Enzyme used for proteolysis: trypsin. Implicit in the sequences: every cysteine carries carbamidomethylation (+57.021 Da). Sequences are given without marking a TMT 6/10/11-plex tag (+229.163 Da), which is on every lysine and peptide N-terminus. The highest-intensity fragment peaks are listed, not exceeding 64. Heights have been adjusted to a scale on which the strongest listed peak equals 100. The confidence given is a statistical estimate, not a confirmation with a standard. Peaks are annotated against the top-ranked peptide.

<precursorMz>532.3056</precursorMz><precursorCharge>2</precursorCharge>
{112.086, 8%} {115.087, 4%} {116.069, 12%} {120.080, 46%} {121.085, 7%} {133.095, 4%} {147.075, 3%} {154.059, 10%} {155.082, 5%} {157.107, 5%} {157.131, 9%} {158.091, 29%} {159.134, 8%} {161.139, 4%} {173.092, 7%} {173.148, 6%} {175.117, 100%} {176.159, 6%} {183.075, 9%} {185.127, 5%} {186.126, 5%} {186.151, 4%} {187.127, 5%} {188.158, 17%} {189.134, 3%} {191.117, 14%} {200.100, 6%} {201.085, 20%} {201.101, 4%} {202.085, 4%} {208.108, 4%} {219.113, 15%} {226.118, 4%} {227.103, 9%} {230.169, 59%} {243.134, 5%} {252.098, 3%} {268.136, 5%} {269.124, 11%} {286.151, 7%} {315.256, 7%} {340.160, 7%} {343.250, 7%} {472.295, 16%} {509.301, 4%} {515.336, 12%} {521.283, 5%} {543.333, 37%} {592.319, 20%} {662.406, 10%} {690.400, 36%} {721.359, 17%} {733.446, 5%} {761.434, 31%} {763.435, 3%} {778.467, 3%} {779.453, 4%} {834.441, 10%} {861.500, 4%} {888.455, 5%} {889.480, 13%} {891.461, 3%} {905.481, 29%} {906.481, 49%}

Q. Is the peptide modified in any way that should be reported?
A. No, none to report.

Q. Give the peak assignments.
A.
mz,ion
112.09,Imm-R-17
120.08,Imm-F
121.09,Imm-F M+1
157.11,y1-18
158.09,y1-17
173.09,int. EA-28
175.12,y1
183.08,int. EA-18
191.12,int. AF-28
200.10,int. AQ
201.09,int. EA
219.11,int. AF
230.17,tag ion
286.15,y2-17
315.26,a1
343.25,b1
472.30,b2
515.34,a3
521.28,y4
543.33,b3
592.32,y5
662.41,a4
690.40,b4
721.36,y6
733.45,a5
761.43,b5

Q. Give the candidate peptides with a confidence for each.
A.
* LEAFAQR (99%)

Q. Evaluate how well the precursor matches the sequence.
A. Computed m/z 532.3085, giving -5.5 ppm error.